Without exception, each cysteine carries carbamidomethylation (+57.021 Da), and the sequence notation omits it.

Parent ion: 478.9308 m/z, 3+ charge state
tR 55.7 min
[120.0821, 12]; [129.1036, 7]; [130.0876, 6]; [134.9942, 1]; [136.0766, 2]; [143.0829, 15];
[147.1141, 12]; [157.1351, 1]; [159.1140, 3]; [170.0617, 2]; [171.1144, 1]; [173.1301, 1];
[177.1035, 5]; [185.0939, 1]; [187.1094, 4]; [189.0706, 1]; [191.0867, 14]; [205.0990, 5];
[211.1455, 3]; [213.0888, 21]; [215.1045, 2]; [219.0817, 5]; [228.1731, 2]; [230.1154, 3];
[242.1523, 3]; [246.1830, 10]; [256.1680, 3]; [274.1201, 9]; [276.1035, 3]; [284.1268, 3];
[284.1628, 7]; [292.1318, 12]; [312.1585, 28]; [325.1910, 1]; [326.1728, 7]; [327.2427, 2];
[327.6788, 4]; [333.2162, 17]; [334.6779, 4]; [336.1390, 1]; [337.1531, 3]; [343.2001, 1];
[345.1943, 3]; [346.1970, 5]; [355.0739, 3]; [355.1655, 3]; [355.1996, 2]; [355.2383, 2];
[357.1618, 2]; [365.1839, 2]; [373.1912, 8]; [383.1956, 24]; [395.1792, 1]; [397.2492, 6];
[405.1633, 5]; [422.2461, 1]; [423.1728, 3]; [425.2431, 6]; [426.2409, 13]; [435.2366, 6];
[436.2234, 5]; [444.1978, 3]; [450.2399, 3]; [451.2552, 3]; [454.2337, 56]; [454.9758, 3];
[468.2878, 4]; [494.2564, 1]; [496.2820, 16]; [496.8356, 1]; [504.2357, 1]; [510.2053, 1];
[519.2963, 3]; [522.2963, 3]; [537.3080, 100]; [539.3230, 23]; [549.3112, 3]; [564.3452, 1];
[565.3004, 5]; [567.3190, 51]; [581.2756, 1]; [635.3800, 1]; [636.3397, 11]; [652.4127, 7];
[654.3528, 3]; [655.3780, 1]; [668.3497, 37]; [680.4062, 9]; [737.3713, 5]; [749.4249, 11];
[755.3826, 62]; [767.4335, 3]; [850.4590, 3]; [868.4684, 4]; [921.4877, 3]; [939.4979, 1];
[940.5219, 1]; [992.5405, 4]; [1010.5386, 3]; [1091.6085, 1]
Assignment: IPDVAALSMGFSVK
Confidence in the match: 0.99
Next best: none found
Modifications: none; Mass error: +8.2 ppm; Intensity explained: 83%; Source protein: Renin receptor (ATP6AP2, O75787); Order not fixed by the main ion series: I1-P2, G10-F11
Explained peaks: imm. F 120.0821 | y1-18 129.1036 | y1-17 130.0876 | int(AA) 143.0829 | y1 147.1141 | int(SV-28) 159.1140 | int(VA) 171.1144 | int(GF-28) 177.1035 | int(PD-28) 185.0939 | int(SV) 187.1094 | int(MG) 189.0706 | int(SM-28) 191.0867 | int(GF) 205.0990 | b2 211.1455 | int(PD) 213.0888 | int(DV) 215.1045 | int(SM) 219.0817 | y2-18 228.1731 | int(VAA) 242.1523 | y2 246.1830 | int(AAL) 256.1680 | int(GFS-18) 274.1201 | int(SMG) 276.1035 | int(GFS) 292.1318 | int(PDV) 312.1585 | b3 326.1728 | y3 333.2162 | y6^2 334.6779 | int(MGF) 336.1390 | int(AALS) 343.2001 | int(VAAL) 355.2383 | int(PDVA) 383.1956 | a4 397.2492 | int(SMGF) 423.1728 | b4 425.2431 | int(PDVAA) 454.2337 | a5 468.2878 | b5 496.2820 | y5-18 519.2963 | y5 537.3080 | a6 539.3230 | b6-18 549.3112 | b6 567.3190 | a7 652.4127 | y6 668.3497 | b7 680.4062 | y7-18 737.3713 | b8-18 749.4249 | y7 755.3826 | b8 767.4335 | y8-18 850.4590 | y8 868.4684 | y9-18 921.4877 | y9 939.4979 | y10-18 992.5405 | y10 1010.5386 | y11-18 1091.6085

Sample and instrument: Taxon: Homo sapiens. The protein sample was treated with trypsin for digestion. Fragmentation was done with HCD.